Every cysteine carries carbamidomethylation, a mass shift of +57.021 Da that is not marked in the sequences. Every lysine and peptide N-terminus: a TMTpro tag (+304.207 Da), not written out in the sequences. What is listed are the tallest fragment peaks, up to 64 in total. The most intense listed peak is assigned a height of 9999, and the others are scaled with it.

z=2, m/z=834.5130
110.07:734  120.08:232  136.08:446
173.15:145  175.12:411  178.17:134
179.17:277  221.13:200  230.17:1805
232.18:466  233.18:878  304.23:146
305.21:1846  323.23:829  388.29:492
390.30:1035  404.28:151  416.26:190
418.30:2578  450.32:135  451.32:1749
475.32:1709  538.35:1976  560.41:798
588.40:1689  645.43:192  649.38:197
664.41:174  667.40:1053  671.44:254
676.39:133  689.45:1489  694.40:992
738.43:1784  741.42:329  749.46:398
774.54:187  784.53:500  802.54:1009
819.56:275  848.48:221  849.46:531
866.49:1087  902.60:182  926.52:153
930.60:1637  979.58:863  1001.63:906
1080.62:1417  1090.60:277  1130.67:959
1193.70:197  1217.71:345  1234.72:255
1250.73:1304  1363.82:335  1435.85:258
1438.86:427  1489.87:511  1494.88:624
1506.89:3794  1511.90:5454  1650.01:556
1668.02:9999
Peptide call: LGITLQAESK
Assignment confidence: secure
Mods: only the fixed ones | Molecular formula: C62[13C]14H132N14[15N]4O22 | Share of listed intensity explained: 63% | Backbone bonds with an ion: 9 of 9 | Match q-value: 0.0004 | From protein: DCC-interacting protein 13-beta (APPL2, A0A9F2NQ35) | Residues: 350-359 | Protein's organism: Python bivittatus
Ion assignments:
451.32,y1
538.35,y2
667.40,y3
738.43,y4
866.49,y5
979.58,y6
1080.62,y7
1193.70,y8
1250.73,y9
418.30,b1
475.32,b2
588.40,b3
689.45,b4
802.54,b5
930.60,b6
1001.63,b7
1130.67,b8
1217.71,b9
649.38,y3-H2O
848.48,y5-H2O
849.46,y5-NH3
671.44,b4-H2O
784.53,b5-H2O
390.30,a1
560.41,a3
774.54,a5
902.60,a6
1668.02,precursor
305.21,cleaved tag

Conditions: The sample comes from Python bivittatus. Experimental condition: material: heart ventricle tissue; mixed: pooled feeding timepoints (TMT multiplex). The proteins were cleaved with trypsin. Data acquired on Q Exactive HF-X. Charge deconvolution was applied to those fragments whose charge was readable.